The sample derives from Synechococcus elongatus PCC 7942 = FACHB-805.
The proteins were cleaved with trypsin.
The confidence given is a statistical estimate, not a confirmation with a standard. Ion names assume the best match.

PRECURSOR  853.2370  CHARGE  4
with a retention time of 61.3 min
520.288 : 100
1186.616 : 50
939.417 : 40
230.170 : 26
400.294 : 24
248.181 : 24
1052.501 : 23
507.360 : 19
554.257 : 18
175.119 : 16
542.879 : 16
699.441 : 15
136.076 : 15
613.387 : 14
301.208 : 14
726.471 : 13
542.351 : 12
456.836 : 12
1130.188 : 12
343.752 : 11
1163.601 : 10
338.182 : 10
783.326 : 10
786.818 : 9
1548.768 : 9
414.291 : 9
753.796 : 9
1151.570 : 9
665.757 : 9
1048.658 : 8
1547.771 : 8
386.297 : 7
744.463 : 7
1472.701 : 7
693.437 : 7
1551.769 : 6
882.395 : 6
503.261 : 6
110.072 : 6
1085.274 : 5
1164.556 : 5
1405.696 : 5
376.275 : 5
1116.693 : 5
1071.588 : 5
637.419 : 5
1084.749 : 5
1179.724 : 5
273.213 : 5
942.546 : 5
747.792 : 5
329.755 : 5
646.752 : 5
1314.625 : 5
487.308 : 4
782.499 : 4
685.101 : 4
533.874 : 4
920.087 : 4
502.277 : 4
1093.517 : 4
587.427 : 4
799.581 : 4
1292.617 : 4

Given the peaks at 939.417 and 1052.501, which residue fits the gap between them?
It works out to 113.084, which fits leucine or isoleucine (L/I) (residue mass 113.084).

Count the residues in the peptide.
Its length is 26 residues.

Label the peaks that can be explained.
175.119 y1 +R, 338.182 y2 +Y, 554.257 y4 +SE, 783.326 y6 +ND, 882.395 y7 +V, 939.417 y8 +G, 1052.501 y9 +I, 1151.570 y10 +V, 1314.625 y11 +Y, 1472.701 y13 +GT, 1163.601 y20(2+), 587.427 b1 +(+229.16)-K(+229.16), 343.752 b2(2+) +V, 799.581 b3 +L, 400.294 b3(2+), 456.836 b4(2+) +I, 507.360 b5(2+) +T, 1084.749 b6 +A, 542.879 b6(2+), 920.087 b12(2+), 646.752 b13(3+) +V, 665.757 b14(3+) +G, 1048.658 b15(2+) +T, 699.441 b15(3+), 1130.188 b16(2+) +Y, 753.796 b16(3+), 1179.724 b17(2+) +V, 786.818 b17(3+), 533.874 b6-18(2+), 136.076 imm Y, 230.170 whole tag

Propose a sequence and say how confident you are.
(+229.16)-K(+229.16)VLITAPGK(+229.16)GEGVGTYVIGVNDSEYR (99%)
Likely co-fragmented peptide: (+229.16)-ALQALSEEDPTFR (2+, m/z 853.45): 414.291 b2, 520.288 y4, 542.351 b3, 613.387 b4, 726.471 b5, 942.546 b7, 1071.588 b8, 1093.517 y9, 1164.556 y10, 1186.616 b9, 1292.617 y11, 1405.696 y12